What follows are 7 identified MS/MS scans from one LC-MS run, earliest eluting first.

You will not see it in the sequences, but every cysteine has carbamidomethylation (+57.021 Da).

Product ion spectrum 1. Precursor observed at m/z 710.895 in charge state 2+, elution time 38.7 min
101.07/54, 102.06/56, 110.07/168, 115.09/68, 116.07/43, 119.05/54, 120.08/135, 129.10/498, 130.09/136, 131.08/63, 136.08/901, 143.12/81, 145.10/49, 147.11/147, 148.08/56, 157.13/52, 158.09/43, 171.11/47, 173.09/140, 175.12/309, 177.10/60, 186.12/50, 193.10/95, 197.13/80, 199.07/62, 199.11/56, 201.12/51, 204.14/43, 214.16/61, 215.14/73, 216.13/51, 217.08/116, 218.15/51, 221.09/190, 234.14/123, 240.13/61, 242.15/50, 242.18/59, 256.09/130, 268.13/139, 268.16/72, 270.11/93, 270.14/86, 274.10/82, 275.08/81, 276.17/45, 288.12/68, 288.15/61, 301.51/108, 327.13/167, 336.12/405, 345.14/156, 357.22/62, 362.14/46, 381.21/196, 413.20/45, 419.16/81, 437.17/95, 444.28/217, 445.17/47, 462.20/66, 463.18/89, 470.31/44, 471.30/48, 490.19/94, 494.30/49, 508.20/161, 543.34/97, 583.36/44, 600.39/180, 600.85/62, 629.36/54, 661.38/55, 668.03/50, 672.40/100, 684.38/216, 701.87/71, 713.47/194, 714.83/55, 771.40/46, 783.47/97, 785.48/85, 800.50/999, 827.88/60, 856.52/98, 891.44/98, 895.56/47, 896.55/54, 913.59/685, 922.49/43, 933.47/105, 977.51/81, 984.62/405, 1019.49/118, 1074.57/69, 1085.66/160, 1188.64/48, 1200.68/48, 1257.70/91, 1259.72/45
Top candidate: YGDTAISLRPLSK (prob. 99%)
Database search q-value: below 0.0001 | Observed mass: 1419.775 Da
Marked peaks: 147.11 is y1 | 234.14 is y2 | 444.28 is y4 | 600.39 is y5 | 713.47 is y6 | 800.50 is y7 | 913.59 is y8 | 984.62 is y9 | 1085.66 is y10 | 543.34 is y10²⁺ | 1200.68 is y11 | 600.85 is y11²⁺ | 1257.70 is y12 | 629.36 is y12²⁺ | 221.09 is b2 | 336.12 is b3 | 437.17 is b4 | 508.20 is b5 | 977.51 is b9 | 1074.57 is b10 | 129.10 is y1-H2O | 130.09 is y1-NH3 | 216.13 is y2-H2O | 583.36 is y5-NH3 | 783.47 is y7-NH3 | 895.56 is y8-H2O | 896.55 is y8-NH3 | 419.16 is b4-H2O | 490.19 is b5-H2O | 193.10 is a2 | 145.10 is internal TA-CO | 173.09 is internal TA | 199.07 is internal DT-H2O | 201.12 is internal IS | 217.08 is internal DT | 256.09 is internal GDT-H2O | 270.11 is internal DTA-H2O | 274.10 is internal GDT | 288.12 is internal DTA | 345.14 is internal GDTA | 357.22 is internal SLR | 470.31 is internal ISLR | 136.08 is Y immonium

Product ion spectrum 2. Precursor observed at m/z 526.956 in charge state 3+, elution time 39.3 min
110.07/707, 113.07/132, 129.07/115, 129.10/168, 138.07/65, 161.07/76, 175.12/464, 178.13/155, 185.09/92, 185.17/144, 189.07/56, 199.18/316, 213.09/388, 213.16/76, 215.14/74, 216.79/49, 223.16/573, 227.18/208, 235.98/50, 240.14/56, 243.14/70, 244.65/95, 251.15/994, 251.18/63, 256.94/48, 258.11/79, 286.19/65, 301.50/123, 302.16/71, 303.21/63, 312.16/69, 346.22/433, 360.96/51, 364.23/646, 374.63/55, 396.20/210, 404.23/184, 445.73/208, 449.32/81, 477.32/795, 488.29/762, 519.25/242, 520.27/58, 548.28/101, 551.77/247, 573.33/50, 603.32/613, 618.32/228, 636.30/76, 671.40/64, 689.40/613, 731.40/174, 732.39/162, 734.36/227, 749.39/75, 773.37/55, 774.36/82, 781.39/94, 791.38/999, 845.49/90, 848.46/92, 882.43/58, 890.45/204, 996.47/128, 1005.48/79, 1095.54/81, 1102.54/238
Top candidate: HLIIPDVGMDGQKR (prob. 99%)
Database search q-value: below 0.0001 | Observed mass: 1577.846 Da
Marked peaks: 175.12 is y1 | 303.21 is y2 | 488.29 is y4 | 244.65 is y4²⁺ | 603.32 is y5 | 302.16 is y5²⁺ | 734.36 is y6 | 791.38 is y7 | 396.20 is y7²⁺ | 890.45 is y8 | 445.73 is y8²⁺ | 1005.48 is y9 | 1102.54 is y10 | 551.77 is y10²⁺ | 251.15 is b2 | 364.23 is b3 | 477.32 is b4 | 689.40 is b6 | 845.49 is b8 | 286.19 is y2-NH3 | 773.37 is y7-H2O | 774.36 is y7-NH3 | 346.22 is b3-H2O | 223.16 is a2 | 449.32 is a4 | 161.07 is internal GM-CO | 185.09 is internal PD-CO | 189.07 is internal GM | 199.18 is internal LI-CO | 213.09 is internal PD | 227.18 is internal LI | 312.16 is internal PDV | 110.07 is H immonium
Apparently also in the isolation window: GAEIIVNTDEFSKR, charge 3, m/z 526.94; its peaks: 129.07 is b2 | 258.11 is b3 | 781.39 is y6 | 996.47 is y8 | 1095.54 is y9

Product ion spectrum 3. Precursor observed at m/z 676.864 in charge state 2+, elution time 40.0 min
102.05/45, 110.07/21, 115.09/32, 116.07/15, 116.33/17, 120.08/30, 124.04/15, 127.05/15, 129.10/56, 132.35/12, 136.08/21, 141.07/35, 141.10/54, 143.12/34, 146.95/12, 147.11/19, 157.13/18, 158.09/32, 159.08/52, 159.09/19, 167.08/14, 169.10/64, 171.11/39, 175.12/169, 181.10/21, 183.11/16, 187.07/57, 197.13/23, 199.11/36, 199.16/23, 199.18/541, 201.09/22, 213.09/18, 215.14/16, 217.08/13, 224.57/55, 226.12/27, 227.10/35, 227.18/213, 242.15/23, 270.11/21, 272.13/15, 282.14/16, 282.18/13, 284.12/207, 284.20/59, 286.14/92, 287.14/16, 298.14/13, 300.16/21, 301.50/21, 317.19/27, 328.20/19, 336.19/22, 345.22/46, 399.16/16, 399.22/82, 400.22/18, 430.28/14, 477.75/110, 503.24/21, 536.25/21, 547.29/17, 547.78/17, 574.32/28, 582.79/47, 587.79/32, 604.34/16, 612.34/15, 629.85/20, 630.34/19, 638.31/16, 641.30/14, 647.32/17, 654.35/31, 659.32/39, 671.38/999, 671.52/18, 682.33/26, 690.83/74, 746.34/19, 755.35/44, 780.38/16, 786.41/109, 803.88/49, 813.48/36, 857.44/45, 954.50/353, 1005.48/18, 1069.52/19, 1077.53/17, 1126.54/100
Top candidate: LLGDPADPGSLAAR (prob. 99%)
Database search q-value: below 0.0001 | Observed mass: 1351.713 Da
Marked peaks: 175.12 is y1 | 317.19 is y3 | 430.28 is y4 | 574.32 is y6 | 671.38 is y7 | 336.19 is y7²⁺ | 786.41 is y8 | 857.44 is y9 | 954.50 is y10 | 477.75 is y10²⁺ | 1069.52 is y11 | 1126.54 is y12 | 227.18 is b2 | 284.20 is b3 | 399.22 is b4 | 682.33 is b7 | 158.09 is y1-NH3 | 654.35 is y7-NH3 | 199.18 is a2 | 141.10 is internal PA-CO | 143.12 is internal LG-CO | 159.08 is internal AD-CO | 169.10 is internal PA | 171.11 is internal LG | 187.07 is internal AD | 213.09 is internal DP | 270.11 is internal GDP | 284.12 is internal DPA | 286.14 is internal LGD

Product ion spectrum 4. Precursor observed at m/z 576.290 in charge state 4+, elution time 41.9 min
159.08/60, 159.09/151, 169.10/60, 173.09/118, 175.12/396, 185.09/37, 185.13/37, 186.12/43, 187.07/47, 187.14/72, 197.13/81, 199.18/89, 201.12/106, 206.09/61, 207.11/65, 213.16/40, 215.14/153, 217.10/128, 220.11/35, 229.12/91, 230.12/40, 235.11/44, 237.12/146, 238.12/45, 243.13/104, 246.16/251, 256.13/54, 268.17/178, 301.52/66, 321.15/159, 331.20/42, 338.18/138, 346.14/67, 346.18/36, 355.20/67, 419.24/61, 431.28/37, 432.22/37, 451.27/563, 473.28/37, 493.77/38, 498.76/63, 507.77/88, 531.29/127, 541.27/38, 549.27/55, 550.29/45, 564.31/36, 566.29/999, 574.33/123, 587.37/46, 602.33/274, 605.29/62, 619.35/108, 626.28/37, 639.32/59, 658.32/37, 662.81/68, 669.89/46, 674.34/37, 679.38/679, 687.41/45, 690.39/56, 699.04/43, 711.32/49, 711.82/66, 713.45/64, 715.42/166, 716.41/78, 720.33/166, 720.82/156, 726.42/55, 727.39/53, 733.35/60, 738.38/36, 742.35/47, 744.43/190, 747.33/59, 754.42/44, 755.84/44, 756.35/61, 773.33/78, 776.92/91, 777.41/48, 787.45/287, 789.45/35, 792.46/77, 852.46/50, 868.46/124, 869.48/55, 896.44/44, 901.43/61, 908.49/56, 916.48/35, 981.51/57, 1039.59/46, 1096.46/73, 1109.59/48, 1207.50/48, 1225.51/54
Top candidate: ATLEKDHTQGQDDALLDIYR (prob. 99%)
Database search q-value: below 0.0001 | Observed mass: 2301.131 Da
Marked peaks: 175.12 is y1 | 338.18 is y2 | 451.27 is y3 | 566.29 is y4 | 679.38 is y5 | 792.46 is y6 | 173.09 is b2 | 896.44 is b8 | 541.27 is b10²⁺ | 662.81 is b12²⁺ | 720.33 is b13²⁺ | 755.84 is b14²⁺ | 321.15 is y2-NH3 | 549.27 is y4-NH3 | 268.17 is b3-H2O | 711.32 is b13-H2O²⁺ | 711.82 is b13-NH3²⁺ | 747.33 is b14-NH3²⁺ | 756.35 is b14²⁺+i
Apparently also in the isolation window: VPSAVWIVDTKKEHIAVGEAR, charge 4, m/z 577.07; its peaks: 197.13 is b2 | 246.16 is y2 | 355.20 is b4 | 432.22 is y4 | 531.29 is y5 | 602.33 is y6 | 981.51 is y9

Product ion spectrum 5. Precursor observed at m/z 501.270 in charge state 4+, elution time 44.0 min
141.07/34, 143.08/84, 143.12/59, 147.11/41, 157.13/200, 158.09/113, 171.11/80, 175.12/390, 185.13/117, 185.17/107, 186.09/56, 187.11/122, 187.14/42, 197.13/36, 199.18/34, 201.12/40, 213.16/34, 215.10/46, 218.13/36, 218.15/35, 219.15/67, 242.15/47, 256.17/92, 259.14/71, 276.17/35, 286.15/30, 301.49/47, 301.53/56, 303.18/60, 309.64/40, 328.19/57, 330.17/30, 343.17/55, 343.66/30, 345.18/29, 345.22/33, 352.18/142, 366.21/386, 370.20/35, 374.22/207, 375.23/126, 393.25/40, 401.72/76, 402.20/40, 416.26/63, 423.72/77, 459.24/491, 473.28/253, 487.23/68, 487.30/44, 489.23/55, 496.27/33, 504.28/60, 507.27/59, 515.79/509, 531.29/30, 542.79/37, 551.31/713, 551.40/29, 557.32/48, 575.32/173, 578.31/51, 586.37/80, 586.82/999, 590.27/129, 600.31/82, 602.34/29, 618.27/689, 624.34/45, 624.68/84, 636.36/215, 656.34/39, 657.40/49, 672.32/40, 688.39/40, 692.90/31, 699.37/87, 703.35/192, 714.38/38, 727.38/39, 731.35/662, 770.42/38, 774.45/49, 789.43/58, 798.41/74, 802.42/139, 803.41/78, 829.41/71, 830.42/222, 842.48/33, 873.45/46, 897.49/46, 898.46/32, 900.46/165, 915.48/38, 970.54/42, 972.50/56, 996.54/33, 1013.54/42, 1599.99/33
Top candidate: MNRSELVAALADRAEVTR (prob. 99%)
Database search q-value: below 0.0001 | Observed mass: 2001.051 Da
Marked peaks: 175.12 is y1 | 276.17 is y2 | 375.23 is y3 | 504.28 is y4 | 575.32 is y5 | 366.21 is y6²⁺ | 423.72 is y7²⁺ | 459.24 is y8²⁺ | 515.79 is y9²⁺ | 551.31 is y10²⁺ | 586.82 is y11²⁺ | 636.36 is y12²⁺ | 692.90 is y13²⁺ | 624.34 is y17³⁺ | 402.20 is b3 | 489.23 is b4 | 618.27 is b5 | 309.64 is b5²⁺ | 731.35 is b6 | 830.42 is b7 | 972.50 is b9 | 714.38 is b13²⁺ | 158.09 is y1-NH3 | 259.14 is y2-NH3 | 829.41 is y7-NH3 | 900.46 is y8-NH3 | 1013.54 is y9-NH3 | 507.27 is y9-NH3²⁺ | 542.79 is y10-NH3²⁺ | 578.31 is y11-NH3²⁺ | 590.27 is a5 | 703.35 is a6 | 802.42 is a7 | 143.08 is internal AA | 143.12 is internal VA-CO | 157.13 is internal AL-CO | 171.11 is internal VA | 185.13 is internal AL | 185.17 is internal LV-CO | 201.12 is internal VT | 213.16 is internal LV | 242.15 is internal VAA | 256.17 is internal AAL | 330.17 is internal SEL | 343.17 is internal ADR | 487.23 is internal NRSE

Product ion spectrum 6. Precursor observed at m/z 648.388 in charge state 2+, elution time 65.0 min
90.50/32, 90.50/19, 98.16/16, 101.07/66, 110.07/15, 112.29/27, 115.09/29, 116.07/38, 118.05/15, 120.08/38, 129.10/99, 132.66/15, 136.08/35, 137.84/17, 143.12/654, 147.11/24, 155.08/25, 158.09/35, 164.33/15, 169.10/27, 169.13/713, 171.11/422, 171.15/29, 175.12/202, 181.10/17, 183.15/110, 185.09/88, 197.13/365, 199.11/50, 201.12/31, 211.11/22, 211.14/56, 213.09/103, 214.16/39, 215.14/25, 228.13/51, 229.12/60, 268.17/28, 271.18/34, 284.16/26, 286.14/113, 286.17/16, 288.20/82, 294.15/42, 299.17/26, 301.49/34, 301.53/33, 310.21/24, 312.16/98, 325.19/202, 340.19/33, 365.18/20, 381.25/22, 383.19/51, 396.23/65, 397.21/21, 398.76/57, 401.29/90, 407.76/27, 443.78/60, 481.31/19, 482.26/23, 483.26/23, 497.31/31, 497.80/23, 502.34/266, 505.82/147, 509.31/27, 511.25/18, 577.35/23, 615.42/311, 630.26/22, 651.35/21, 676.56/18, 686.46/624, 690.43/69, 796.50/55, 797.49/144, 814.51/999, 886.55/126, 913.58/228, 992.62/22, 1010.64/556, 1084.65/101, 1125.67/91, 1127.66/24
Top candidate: GLDPVQALTLLR (prob. 99%)
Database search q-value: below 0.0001 | Observed mass: 1294.761 Da
Marked peaks: 175.12 is y1 | 288.20 is y2 | 401.29 is y3 | 502.34 is y4 | 615.42 is y5 | 686.46 is y6 | 814.51 is y7 | 407.76 is y7²⁺ | 913.58 is y8 | 1010.64 is y9 | 505.82 is y9²⁺ | 1125.67 is y10 | 171.11 is b2 | 286.14 is b3 | 383.19 is b4 | 482.26 is b5 | 158.09 is y1-NH3 | 271.18 is y2-NH3 | 796.50 is y7-H2O | 797.49 is y7-NH3 | 398.76 is y7-H2O²⁺ | 992.62 is y9-H2O | 497.31 is y9-NH3²⁺ | 365.18 is b4-H2O | 143.12 is a2 | 169.13 is internal PV-CO | 185.09 is internal DP-CO | 197.13 is internal PV | 201.12 is internal LD-CO | 213.09 is internal DP | 215.14 is internal LT | 228.13 is internal VQ | 229.12 is internal LD | 299.17 is internal VQA | 312.16 is internal DPV | 325.19 is internal PVQ | 396.23 is internal PVQA | 509.31 is internal PVQAL | 101.07 is Q immonium

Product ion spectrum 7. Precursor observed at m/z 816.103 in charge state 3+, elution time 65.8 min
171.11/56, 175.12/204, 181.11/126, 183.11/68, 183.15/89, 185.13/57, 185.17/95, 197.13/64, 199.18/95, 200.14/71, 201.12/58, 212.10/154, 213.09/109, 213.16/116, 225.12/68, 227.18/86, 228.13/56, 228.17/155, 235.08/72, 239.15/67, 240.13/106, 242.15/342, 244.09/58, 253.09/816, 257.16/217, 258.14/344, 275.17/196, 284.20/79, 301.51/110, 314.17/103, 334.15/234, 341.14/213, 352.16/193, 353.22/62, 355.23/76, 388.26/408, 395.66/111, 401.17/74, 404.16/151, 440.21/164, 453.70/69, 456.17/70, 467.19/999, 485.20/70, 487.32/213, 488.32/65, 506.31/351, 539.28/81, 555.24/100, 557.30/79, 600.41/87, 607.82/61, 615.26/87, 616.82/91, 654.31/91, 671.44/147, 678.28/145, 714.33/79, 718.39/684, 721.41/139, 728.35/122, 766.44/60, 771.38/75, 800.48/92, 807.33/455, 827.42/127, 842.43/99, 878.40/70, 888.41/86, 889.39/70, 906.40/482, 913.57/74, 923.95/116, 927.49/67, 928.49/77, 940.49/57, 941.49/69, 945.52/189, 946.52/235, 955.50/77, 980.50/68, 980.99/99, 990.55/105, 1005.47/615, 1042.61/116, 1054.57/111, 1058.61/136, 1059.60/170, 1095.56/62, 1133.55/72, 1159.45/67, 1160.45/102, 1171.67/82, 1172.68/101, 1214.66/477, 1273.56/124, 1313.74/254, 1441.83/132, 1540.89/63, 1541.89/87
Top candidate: HDVDPNEVVKVGDEIEALVLQK (prob. 99%)
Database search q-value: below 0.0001 | Observed mass: 2445.287 Da
Marked peaks: 275.17 is y2 | 388.26 is y3 | 487.32 is y4 | 600.41 is y5 | 671.44 is y6 | 800.48 is y7 | 913.57 is y8 | 1042.61 is y9 | 1214.66 is y11 | 1313.74 is y12 | 1441.83 is y13 | 721.41 is y13²⁺ | 1540.89 is y14 | 990.55 is y18²⁺ | 253.09 is b2 | 352.16 is b3 | 467.19 is b4 | 678.28 is b6 | 807.33 is b7 | 404.16 is b7²⁺ | 906.40 is b8 | 453.70 is b8²⁺ | 1005.47 is b9 | 1133.55 is b10 | 616.82 is b11²⁺ | 923.95 is b17²⁺ | 980.50 is b18²⁺ | 257.16 is y2-H2O | 258.14 is y2-NH3 | 235.08 is b2-H2O | 334.15 is b3-H2O | 395.66 is b7-NH3²⁺ | 607.82 is b11-H2O²⁺ | 878.40 is a8 | 185.13 is internal AL | 185.17 is internal LV-CO | 212.10 is internal PN | 213.09 is internal DP | 213.16 is internal LV | 228.17 is internal VK | 242.15 is internal LQ | 244.09 is internal NE | 284.20 is internal ALV | 314.17 is internal IEA | 341.14 is internal PNE | 401.17 is internal VGDE | 440.21 is internal PNEV | 456.17 is internal DPNE | 539.28 is internal PNEVV | 980.99 is b18²⁺+i | 1541.89 is y14+i

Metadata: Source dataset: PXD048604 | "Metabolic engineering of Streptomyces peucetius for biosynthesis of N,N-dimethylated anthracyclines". The sample derives from Streptomyces peucetius subsp. caesius. Protease: trypsin. The spectra come from Q Exactive HF, and fragmentation was by HCD.